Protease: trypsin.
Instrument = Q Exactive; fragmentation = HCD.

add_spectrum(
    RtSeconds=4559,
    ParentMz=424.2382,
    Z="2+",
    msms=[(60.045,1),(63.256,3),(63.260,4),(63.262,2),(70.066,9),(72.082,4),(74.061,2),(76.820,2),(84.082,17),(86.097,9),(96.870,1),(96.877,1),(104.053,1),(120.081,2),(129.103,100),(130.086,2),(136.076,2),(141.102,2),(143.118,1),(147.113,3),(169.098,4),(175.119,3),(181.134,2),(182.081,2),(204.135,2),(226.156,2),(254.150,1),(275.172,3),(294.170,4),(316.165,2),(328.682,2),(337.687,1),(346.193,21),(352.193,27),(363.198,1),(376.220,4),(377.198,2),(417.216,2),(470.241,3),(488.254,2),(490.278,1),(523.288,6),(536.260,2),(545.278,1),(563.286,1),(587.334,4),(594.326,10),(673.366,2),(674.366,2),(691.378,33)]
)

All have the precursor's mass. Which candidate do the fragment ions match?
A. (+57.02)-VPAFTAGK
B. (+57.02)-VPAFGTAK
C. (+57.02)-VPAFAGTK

(+57.02)-VPAFTAGK, option A. How many b and y ions does each candidate match? 9 for A, 7 for B and 7 for C.

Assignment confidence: 85%
Marked peaks: immonium P at 70.066; immonium V at 72.082; immonium T at 74.061; immonium K-NH3 at 84.082; immonium F at 120.081; a1 at 129.103; y1-NH3 at 130.086; internal-PA-CO at 141.102; y1 at 147.113; internal-PA at 169.098; y2 at 204.135; a2 at 226.156; b2 at 254.150; y3 at 275.172; internal-PAF at 316.165; y7^2 at 346.193; y4 at 376.220; internal-PAFT at 417.216; internal-PAFTA at 488.254; y5 at 523.288; y6 at 594.326; y7-H2O at 673.366; y7 at 691.378